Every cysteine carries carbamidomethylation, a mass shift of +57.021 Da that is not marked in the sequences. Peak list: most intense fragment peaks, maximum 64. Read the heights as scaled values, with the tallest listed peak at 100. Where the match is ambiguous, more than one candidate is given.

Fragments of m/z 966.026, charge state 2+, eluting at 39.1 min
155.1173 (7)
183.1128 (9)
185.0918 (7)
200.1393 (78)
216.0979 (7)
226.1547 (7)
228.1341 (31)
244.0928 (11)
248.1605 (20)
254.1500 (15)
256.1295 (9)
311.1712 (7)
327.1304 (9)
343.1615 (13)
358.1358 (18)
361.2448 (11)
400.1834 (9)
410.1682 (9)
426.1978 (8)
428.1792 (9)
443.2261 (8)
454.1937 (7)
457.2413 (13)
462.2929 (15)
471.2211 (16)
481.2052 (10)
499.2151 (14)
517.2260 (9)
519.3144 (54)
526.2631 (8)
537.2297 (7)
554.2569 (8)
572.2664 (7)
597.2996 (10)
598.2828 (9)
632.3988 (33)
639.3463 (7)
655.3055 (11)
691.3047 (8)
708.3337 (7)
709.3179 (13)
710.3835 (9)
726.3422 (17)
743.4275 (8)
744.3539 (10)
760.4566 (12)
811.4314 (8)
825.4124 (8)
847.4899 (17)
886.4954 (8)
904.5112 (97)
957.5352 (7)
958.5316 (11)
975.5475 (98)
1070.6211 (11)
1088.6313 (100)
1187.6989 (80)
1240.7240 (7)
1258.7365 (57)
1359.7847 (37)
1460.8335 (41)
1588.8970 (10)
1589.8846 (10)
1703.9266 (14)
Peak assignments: 248.1605 is y2, 361.2448 is y3, 462.2929 is y4, 519.3144 is y5, 632.3988 is y6, 760.4566 is y7, 847.4899 is y8, 904.5112 is y9, 975.5475 is y10, 1088.6313 is y11, 1187.6989 is y12, 1258.7365 is y13, 1359.7847 is y14, 1460.8335 is y15, 1588.8970 is y17, 1703.9266 is y18, 228.1341 is b2, 343.1615 is b3, 400.1834 is b4, 471.2211 is b5, 572.2664 is b6, 744.3539 is b8, 743.4275 is y7-NH3, 886.4954 is y9-H2O, 957.5352 is y10-H2O, 1070.6211 is y11-H2O, 1240.7240 is y13-H2O, 454.1937 is b5-NH3, 554.2569 is b6-H2O, 655.3055 is b7-H2O, 726.3422 is b8-H2O, 825.4124 is b9-H2O, 200.1393 is a2, 443.2261 is a5, 216.0979 is internal SQ, 244.0928 is internal DGA
Call: NIDGATTAVLAGSQIGTLTK
Reliability: 0.99
Close rivals: none
Matched intensity: 78%
Bond coverage: 17 of 19
From protein: RemA (remA, A5FLS4)
Location: 654-673
Organism: Flavobacterium johnsoniae
Termini: one end was not made by the enzyme
Residues the ladder does not order: N1-I2, T19-K20

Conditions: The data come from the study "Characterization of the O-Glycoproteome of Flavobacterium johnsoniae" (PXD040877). The sample analysed here came from Flavobacterium johnsoniae UW101. Experimental condition: strain: UW101; extract: SDS-PAGE gel bands, trypsin digest. Protein cleavage by trypsin. The experiment used Orbitrap Fusion Lumos as its mass spectrometer.